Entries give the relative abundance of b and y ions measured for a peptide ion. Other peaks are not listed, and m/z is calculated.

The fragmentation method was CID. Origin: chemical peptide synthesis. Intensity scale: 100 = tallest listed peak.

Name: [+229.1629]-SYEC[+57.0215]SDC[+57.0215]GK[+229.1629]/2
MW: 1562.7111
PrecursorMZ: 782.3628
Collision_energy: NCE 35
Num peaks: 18
317.202 11 b1
376.276 9 y1
398.197 2 y5^2
433.297 15 y2
480.266 11 b2
593.328 100 y3
609.308 32 b3
624.265 3 y8^2
708.355 19 y4
769.339 9 b4
795.387 14 y5
856.371 13 b5
955.417 28 y6
971.398 93 b6
1084.460 16 y7
1131.428 4 b7
1188.450 6 b8
1247.523 24 y8

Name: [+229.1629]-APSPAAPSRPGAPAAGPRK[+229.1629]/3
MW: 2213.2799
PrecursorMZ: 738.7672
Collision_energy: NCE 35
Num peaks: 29
301.207 27 b1
376.276 12 y1
398.260 1 b2
463.293 1 y7^2
485.292 5 b3
532.806 23 b9^2
575.848 8 y10^2
609.843 1 b11^2
629.430 1 y3
645.362 6 b12^2
653.382 6 b5
686.451 10 y4
693.888 1 b13^2
697.415 4 y12^2
724.419 22 b6
729.407 8 b14^2
745.941 4 y13^2
757.488 1 y5
764.925 4 b15^2
781.460 3 y14^2
793.436 2 b16^2
816.978 1 y15^2
865.505 13 y16^2
908.504 5 b8
920.013 13 b18^2
925.578 7 y7
957.547 100 y18^2
1064.605 1 b9
1150.689 19 y10

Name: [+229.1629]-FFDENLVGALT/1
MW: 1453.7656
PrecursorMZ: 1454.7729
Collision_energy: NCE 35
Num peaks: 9
524.307 3 b2
639.334 41 b3
768.377 16 b4
882.419 47 b5
995.504 81 b6
1094.572 97 b7
1151.593 48 b8
1222.631 100 b9
1335.715 84 b10

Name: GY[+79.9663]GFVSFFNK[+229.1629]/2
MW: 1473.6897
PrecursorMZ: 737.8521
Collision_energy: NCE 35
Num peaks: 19
301.058 7 b2
358.080 9 b3
376.276 22 y1
490.319 28 y2
505.148 15 b4
559.316 6 y7^2
587.827 6 y8^2
604.217 37 b5
637.387 51 y3
691.249 8 b6
709.341 9 y9^2
784.456 29 y4
838.317 11 b7
871.488 100 y5
970.556 26 y6
985.386 10 b8
1099.428 9 b9
1117.624 4 y7
1174.646 3 y8

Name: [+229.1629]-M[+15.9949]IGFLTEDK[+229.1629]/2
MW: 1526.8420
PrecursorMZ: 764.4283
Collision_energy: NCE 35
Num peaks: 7
376.276 100 y1
377.206 20 b1
491.303 20 y2
721.393 20 y4
1038.567 40 y7
1151.651 20 y8
1152.581 80 b8

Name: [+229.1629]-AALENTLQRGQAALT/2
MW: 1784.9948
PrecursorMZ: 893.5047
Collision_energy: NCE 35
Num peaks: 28
301.207 7 b1
372.244 6 b2
485.328 5 b3
560.304 2 y6
613.856 6 b9^2
614.371 10 b4
642.367 3 b10^2
706.396 23 b11^2
707.886 2 y13^2
716.405 4 y7
728.414 8 b5
741.915 41 b12^2
743.405 3 y14^2
777.433 65 b13^2
829.462 15 b6
833.976 100 b14^2
844.464 7 y8
942.546 4 b7
957.548 4 y9
1058.595 3 y10
1070.604 5 b8
1172.638 9 y11
1226.705 4 b9
1283.727 2 b10
1301.681 7 y12
1411.786 2 b11
1414.765 4 y13
1485.802 5 y14